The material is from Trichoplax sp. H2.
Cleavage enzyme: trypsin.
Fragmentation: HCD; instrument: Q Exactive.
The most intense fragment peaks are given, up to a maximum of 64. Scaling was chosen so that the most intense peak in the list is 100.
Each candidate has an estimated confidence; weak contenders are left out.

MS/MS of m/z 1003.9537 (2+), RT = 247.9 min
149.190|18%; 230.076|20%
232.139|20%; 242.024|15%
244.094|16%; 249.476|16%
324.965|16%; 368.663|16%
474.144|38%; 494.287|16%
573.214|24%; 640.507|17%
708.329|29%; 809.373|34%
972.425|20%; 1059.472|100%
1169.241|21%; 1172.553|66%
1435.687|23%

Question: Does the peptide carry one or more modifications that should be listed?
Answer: No modification to report.

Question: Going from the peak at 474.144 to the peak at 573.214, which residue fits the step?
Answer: The spacing comes out at 99.070. That corresponds to valine (V), residue mass 99.068.

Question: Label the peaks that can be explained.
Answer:
| m/z | ion |
|---|---|
| 232.139 | y_2 +GR |
| 708.329 | y_6 |
| 809.373 | y_7 +T |
| 972.425 | y_8 +Y |
| 1059.472 | y_9 +S |
| 1172.553 | y_10 +I |
| 230.076 | b_2 +DN |
| 474.144 | b_4 +ED |
| 573.214 | b_5 +V |

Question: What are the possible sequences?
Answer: DNEDVYVISYTPYSEGR [0.99]

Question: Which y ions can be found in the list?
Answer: y2, y6, y7, y8, y9 and y10.

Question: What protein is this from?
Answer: Calponin-homology (CH) domain-containing protein (TRIADDRAFT_62084, B3SCS9, Trichoplax adhaerens), residues 1539 to 1555.